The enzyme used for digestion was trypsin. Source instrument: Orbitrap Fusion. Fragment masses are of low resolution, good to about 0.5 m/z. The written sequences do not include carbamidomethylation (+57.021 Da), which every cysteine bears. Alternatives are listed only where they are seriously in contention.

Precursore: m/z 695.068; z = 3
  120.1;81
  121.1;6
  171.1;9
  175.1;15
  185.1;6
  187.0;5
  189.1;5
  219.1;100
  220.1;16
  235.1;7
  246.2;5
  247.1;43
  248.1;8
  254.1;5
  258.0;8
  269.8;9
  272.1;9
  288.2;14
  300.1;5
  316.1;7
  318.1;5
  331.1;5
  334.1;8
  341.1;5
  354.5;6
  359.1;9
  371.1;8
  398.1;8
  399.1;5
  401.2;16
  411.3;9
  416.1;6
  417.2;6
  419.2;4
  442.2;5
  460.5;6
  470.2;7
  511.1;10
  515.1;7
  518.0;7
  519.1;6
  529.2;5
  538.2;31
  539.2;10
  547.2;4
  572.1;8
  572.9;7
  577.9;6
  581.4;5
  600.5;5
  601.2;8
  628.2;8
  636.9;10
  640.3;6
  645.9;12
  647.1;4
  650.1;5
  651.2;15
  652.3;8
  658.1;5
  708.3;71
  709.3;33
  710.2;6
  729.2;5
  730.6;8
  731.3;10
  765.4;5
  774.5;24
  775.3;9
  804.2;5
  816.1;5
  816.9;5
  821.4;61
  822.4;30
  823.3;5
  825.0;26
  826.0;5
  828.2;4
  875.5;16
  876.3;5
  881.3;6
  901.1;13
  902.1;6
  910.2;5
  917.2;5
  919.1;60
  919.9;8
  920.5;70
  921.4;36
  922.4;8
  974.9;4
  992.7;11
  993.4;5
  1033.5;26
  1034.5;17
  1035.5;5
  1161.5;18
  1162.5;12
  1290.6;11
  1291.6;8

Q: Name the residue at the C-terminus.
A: Arginine, R.

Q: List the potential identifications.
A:
* VFSTTSGIEQIVLGLHIIR, 0.99

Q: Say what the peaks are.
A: 120.1 is immonium F; 175.1 is y1; 219.1 is a2; 247.1 is b2; 269.8 is y4^2+; 288.2 is y2; 316.1 is b3-H2O; 334.1 is b3; 401.2 is y3; 411.3 is y7^2+; 417.2 is b4-H2O; 538.2 is y4; 539.2 is y4 iso1; 581.4 is y10^2+; 636.9 is y11-H2O^2+; 645.9 is y11^2+; 651.2 is y5; 652.3 is y5 iso1; 708.3 is y6; 709.3 is y6 iso1; 731.3 is y13^2+; 774.5 is y14^2+; 821.4 is y7; 822.4 is y7 iso1; 825.0 is y15^2+; 875.5 is y16^2+; 919.1 is y17^2+; 920.5 is y8; 921.4 is y8 iso1; 992.7 is y18^2+; 1033.5 is y9; 1034.5 is y9 iso1; 1161.5 is y10; 1162.5 is y10 iso1; 1290.6 is y11; 1291.6 is y11 iso1